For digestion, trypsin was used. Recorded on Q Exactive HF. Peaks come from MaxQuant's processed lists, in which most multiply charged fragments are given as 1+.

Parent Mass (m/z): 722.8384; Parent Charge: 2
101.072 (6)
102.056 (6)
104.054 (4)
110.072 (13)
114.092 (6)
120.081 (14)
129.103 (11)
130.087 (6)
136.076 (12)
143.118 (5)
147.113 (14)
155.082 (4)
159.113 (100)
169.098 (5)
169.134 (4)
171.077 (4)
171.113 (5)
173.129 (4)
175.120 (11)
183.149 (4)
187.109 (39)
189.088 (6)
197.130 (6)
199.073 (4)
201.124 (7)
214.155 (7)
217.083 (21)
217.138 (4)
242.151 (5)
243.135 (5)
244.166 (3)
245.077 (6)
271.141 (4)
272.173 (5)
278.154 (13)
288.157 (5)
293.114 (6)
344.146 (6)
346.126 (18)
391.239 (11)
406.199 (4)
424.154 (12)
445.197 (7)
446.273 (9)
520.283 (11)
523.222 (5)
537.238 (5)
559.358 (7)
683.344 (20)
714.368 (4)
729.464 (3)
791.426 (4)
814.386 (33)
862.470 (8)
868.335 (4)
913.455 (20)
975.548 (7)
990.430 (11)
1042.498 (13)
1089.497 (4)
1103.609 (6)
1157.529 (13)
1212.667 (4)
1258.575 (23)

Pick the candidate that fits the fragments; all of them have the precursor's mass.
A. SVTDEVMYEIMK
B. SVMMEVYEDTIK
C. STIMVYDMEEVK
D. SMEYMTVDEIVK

A

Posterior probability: 99%
Peak labels:
147.113 y1 +K
278.154 y2 +M
391.239 y3 +I
520.283 y4 +E
683.344 y5 +Y
814.386 y6 +M
913.455 y7 +V
1042.498 y8 +E
1157.529 y9 +D
1258.575 y10 +T
187.109 b2 +SV
288.157 b3 +T
129.103 y1-18
130.087 y1-17
169.098 b2-18
159.113 a2
173.129 int(VT-28)
189.088 int(TD-28)
199.073 int(TD-18)
201.124 int(VT)
217.083 int(TD)
243.135 int(EI)
245.077 int(DE)
293.114 int(YE)
344.146 int(DEV)
346.126 int(TDE)
406.199 int(YEI)
424.154 int(MYE)
445.197 int(VTDE)
523.222 int(EVMY)
537.238 int(MYEI)
102.056 E immonium
104.054 M immonium
136.076 Y immonium